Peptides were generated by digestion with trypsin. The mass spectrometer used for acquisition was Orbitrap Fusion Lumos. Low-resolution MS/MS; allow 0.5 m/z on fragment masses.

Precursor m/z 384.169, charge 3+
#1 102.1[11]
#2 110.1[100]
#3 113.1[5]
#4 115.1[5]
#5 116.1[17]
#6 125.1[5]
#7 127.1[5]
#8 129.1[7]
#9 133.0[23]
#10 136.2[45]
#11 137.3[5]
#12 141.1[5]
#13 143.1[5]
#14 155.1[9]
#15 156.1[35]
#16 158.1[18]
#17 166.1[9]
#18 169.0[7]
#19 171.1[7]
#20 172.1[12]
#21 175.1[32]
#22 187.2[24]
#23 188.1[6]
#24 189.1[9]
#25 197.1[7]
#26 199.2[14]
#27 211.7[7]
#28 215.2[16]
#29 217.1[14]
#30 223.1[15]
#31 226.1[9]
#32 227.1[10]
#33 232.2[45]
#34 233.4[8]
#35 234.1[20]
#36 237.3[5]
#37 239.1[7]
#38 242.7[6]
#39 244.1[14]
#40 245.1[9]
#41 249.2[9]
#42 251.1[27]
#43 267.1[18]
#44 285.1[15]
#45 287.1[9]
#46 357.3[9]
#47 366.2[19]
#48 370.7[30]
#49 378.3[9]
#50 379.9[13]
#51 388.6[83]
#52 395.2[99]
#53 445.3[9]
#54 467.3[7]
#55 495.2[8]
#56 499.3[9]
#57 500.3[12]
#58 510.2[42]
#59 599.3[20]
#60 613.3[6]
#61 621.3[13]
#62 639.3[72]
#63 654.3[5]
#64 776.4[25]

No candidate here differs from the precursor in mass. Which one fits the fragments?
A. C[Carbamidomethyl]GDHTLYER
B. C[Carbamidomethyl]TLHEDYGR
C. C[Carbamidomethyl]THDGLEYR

C[Carbamidomethyl]TLHEDYGR, choice B.

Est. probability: 0.99
Annotation:
| m/z | ion |
|---|---|
| 175.1 | y1 |
| 232.2 | y2 |
| 395.2 | y3 |
| 510.2 | y4 |
| 639.3 | y5 |
| 776.4 | y6 |
| 388.6 | y6^2+ |
| 445.3 | y7^2+ |
| 158.1 | y1-NH3 |
| 621.3 | y5-H2O |
| 379.9 | y6-H2O^2+ |
| 244.1 | b2-H2O |
| 133.0 | a1 |
| 234.1 | a2 |
| 110.1 | imm. H |
| 136.2 | imm. Y |